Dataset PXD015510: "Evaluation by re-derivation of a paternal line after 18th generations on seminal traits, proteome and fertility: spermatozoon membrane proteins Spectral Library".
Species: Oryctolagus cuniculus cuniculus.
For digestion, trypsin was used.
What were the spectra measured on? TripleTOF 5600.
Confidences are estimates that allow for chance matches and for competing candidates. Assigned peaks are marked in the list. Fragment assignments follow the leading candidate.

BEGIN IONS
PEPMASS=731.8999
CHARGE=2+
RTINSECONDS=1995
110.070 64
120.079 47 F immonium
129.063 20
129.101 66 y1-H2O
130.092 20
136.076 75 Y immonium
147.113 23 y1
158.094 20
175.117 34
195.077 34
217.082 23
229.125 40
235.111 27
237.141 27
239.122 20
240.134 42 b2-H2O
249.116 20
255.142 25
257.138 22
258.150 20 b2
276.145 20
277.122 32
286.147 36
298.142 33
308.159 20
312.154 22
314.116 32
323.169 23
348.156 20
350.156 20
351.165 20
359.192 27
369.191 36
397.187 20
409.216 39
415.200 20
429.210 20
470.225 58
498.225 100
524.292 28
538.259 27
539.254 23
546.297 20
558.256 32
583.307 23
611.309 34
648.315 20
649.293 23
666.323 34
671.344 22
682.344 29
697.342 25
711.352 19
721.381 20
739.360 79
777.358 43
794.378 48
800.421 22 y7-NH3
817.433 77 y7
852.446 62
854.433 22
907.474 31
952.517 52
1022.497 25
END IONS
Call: EKFQIPPYAELK [90%]
Modifications: none
Molecular formula: C70H107N15O19
Calculated monoisotopic mass: 1461.7868 Da
Explained intensity: 18%
Bond coverage: 3 of 11
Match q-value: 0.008
Source protein: Peptidyl-prolyl cis-trans isomerase FKBP4 (FKBP4, P27124)
Position in protein: 233-244
Observed mass: 1461.785 Da
Residues whose order the peaks leave open: E1-K2, F3-I5, P6-L11